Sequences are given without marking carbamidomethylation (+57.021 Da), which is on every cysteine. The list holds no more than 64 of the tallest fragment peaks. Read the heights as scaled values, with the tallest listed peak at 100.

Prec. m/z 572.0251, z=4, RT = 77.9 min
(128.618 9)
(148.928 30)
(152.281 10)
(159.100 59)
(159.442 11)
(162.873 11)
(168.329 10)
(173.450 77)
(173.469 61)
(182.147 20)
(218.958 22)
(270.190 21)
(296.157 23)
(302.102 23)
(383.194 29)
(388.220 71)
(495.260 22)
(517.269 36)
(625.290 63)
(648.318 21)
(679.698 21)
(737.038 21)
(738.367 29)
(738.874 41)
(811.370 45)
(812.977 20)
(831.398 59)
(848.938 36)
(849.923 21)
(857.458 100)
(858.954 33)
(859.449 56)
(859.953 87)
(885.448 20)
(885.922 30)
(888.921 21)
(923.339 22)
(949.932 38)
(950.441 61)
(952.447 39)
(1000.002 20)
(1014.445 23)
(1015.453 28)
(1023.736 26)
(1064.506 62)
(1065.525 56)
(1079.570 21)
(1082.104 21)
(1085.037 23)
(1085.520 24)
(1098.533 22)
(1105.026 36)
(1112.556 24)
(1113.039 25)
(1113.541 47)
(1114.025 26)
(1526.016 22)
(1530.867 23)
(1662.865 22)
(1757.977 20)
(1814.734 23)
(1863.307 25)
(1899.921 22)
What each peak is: z1 +R 159.10, z2 +H 296.16, z3 +S 383.19, z5 +NQ 625.29, z13^2 738.37, z16^2 +EMY 949.93, z17^2 +E 1014.45, c3 +QLE 388.22, c4 +E 517.27, c6 +MY 811.37, c14^2 831.40, c16^2 +NQ 952.45, c18^2 +SH 1064.51, z13^2 13C 738.87, z16^2 13C 950.44
Proposed peptides:
1. QLEEMYQTGSLNLHNQSHR - 90%
Modifications: none
Formula: C95H149N31O33S
Theoretical neutral mass: 2284.0655 Da
Mass error: +2.5 ppm
Bonds covered: 8 of 18
Stretches of unproven order: Q1-L2, M5-Y6, Q7-H14, N15-Q16

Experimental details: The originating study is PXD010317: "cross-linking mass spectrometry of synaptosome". Sample source (organism): Mus musculus. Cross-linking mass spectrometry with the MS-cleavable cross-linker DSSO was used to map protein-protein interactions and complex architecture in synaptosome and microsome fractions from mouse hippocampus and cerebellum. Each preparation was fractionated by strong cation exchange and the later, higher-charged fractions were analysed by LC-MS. Sample conditions: run type: fraction series; strain: C57BL/6; material: cerebellum; extract: synaptosome fraction; treatment: DSSO cross-linking; fraction: SCX fraction 19. Digestion protease: trypsin. The spectra come from LTQ Orbitrap Elite, and fragmentation was by ETD.